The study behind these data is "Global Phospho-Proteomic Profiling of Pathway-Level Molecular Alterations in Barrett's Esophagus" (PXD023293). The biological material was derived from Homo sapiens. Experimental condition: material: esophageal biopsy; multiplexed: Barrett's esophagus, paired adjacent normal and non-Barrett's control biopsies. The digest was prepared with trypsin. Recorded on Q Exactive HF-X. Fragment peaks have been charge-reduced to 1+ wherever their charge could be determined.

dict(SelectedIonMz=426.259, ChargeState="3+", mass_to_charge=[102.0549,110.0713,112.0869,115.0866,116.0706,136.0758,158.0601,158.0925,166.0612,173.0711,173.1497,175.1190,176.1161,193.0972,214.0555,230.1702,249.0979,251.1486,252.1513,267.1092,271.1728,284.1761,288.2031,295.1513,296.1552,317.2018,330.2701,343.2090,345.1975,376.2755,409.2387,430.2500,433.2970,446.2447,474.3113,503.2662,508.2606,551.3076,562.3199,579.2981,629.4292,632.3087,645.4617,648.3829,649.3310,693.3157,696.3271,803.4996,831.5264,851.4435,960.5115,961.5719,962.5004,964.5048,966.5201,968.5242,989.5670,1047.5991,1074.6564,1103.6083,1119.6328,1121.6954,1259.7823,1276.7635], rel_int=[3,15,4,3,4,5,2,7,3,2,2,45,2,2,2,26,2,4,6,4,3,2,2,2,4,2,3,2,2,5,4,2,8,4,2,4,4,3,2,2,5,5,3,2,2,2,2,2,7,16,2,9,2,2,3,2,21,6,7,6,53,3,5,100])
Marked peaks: 175.1190 (y1), 288.2031 (y2), 645.4617 (y3), 831.5264 (y5), 317.2018 (b1), 446.2447 (b2), 503.2662 (b3), 632.3087 (b4), 989.5670 (b5), 158.0925 (y1-NH3), 961.5719 (a5), 1276.7635 (precursor), 102.0549 (imm E), 112.0869 (imm R-NH3), 230.1702 (intact tag)
Match: [TMT6plex]-SEGEK[TMT6plex]IR (confident)
Modifications: a TMT 6/10/11-plex tag on the N-terminus and a TMT 6/10/11-plex tag on K5
Formula: C49[13C]8H99N13[15N]2O17
Share of listed intensity explained: 52%
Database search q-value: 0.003
Residues the ladder does not order: none